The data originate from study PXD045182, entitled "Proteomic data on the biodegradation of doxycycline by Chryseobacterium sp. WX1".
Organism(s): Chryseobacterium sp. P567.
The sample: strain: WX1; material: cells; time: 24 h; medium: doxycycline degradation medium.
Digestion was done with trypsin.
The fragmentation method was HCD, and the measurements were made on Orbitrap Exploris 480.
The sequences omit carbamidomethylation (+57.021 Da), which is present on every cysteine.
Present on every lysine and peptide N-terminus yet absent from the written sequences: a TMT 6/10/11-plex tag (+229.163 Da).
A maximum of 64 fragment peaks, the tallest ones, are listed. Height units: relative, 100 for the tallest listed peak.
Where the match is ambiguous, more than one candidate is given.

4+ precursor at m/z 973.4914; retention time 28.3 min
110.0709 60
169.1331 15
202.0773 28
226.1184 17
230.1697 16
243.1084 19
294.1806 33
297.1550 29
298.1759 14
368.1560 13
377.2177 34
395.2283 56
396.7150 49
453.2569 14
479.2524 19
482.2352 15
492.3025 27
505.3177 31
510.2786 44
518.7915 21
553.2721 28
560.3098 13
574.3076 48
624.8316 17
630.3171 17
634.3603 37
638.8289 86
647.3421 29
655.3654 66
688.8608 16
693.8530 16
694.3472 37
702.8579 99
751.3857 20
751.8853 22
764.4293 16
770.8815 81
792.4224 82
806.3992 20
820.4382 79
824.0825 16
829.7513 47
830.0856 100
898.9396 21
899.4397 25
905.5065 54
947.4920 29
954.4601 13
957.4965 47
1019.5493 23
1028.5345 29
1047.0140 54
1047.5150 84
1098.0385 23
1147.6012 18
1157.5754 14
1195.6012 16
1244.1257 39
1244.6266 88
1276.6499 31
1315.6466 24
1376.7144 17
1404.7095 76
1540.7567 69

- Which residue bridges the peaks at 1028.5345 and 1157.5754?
  Between the peaks lies a gap of 129.0409, matching glutamate (E), for which the residue mass is 129.0426.

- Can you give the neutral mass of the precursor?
  Using (m/z − 1.00728) × 4, the mass is 3889.936 Da.

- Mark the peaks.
  110.0709 immonium H, 226.1184 QP internal, 230.1697 cleaved tag, 243.1084 NQ internal, 294.1806 PPV internal, 297.1550 PAQ internal, 298.1759 PVT internal, 395.2283 PPVT internal, 396.7150 b4++, 453.2569 b5++, 479.2524 y5++, 482.2352 PAQGGA internal, 492.3025 b2, 505.3177 y2, 510.2786 b6++, 574.3076 b7++, 630.3171 b8-NH3++, 634.3603 y3, 638.8289 b8++, 655.3654 b3, 693.8530 b9-H2O++, 694.3472 b9-NH3++, 702.8579 b9++, 751.3857 b10++, 751.8853 b10++ isotope, 764.4293 a4, 770.8815 y11++, 792.4224 b4, 806.3992 y12++, 820.4382 y4, 829.7513 y22+++, 830.0856 y22+++ isotope, 898.9396 y15++, 899.4397 y15++ isotope, 905.5065 b5, 954.4601 y16-NH3++, 957.4965 y5, 1019.5493 b6, 1028.5345 y6, 1047.0140 y18++, 1047.5150 y18++ isotope, 1147.6012 b7, 1157.5754 y7, 1195.6012 y21++, 1244.1257 y22++, 1244.6266 y22++ isotope, 1276.6499 b8, 1315.6466 y9, 1376.7144 a9, 1404.7095 b9, 1540.7567 y11

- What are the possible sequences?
  YVYHINQEQPPVTPAQGGAAPQGTEAHWEKE [99%]